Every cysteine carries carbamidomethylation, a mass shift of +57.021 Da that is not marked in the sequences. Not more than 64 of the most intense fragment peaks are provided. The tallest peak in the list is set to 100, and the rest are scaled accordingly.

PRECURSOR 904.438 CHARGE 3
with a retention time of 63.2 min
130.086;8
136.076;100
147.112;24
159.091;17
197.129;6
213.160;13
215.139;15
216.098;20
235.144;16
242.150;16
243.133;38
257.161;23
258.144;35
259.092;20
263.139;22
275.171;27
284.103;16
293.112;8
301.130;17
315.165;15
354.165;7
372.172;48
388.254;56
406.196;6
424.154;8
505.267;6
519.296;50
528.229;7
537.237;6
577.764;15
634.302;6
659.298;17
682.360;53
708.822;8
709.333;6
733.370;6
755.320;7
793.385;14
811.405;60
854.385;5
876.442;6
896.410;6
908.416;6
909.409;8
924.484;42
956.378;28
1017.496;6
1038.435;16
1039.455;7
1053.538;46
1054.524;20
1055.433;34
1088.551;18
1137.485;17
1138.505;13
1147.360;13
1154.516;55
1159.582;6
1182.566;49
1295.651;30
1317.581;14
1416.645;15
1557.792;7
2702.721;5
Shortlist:
  WNAYYEEVVYVLEEIEYMIQK (99%)
PTMs: none
Elemental formula: C128H183N25O38S
Calculated monoisotopic mass: 2710.2877 Da
Cleavages seen: 16 of 20
Residues the ladder does not order: W1-N2, Y4-E7
Peak assignments:
130.086;8 "y1-NH3+"
136.076;100 "immonium Y"
147.112;24 "y1+"
159.091;17 "immonium W"
197.129;6 "n/a"
213.160;13 "internal-VL"
215.139;15 "internal-LE-CO"
216.098;20 "n/a"
235.144;16 "internal-VY-CO"
242.150;16 "internal-IQ"
243.133;38 "internal-LE"
257.161;23 "y2-H2O+"
258.144;35 "y2-NH3+"
259.092;20 "internal-EE"
263.139;22 "internal-VY"
275.171;27 "y2+"
284.103;16 "b2-NH3+"
293.112;8 "internal-YE"
301.130;17 "b2+"
315.165;15 "n/a"
354.165;7 "n/a"
372.172;48 "b3+"
388.254;56 "y3+"
406.196;6 "internal-IEY"
424.154;8 "internal-EYM"
505.267;6 "internal-YVLE"
519.296;50 "y4+"
528.229;7 "n/a"
537.237;6 "internal-IEYM"
577.764;15 "n/a"
634.302;6 "n/a"
659.298;17 "n/a"
682.360;53 "y5+"
708.822;8 "n/a"
709.333;6 "n/a"
733.370;6 "n/a"
755.320;7 "n/a"
793.385;14 "y6-H2O+"
811.405;60 "y6+"
854.385;5 "n/a"
876.442;6 "n/a"
896.410;6 "n/a"
908.416;6 "n/a"
909.409;8 "n/a"
924.484;42 "y7+"
956.378;28 "b7+"
1017.496;6 "n/a"
1038.435;16 "b8-NH3+"
1039.455;7 "n/a"
1053.538;46 "y8+"
1054.524;20 "n/a"
1055.433;34 "b8+"
1088.551;18 "n/a"
1137.485;17 "b9-NH3+"
1138.505;13 "n/a"
1147.360;13 "n/a"
1154.516;55 "b9+"
1159.582;6 "n/a"
1182.566;49 "y9+"
1295.651;30 "y10+"
1317.581;14 "b10+"
1416.645;15 "b11+"
1557.792;7 "y12+"
2702.721;5 "n/a"

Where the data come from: Sample species: Homo sapiens. Fragmentation technique: HCD.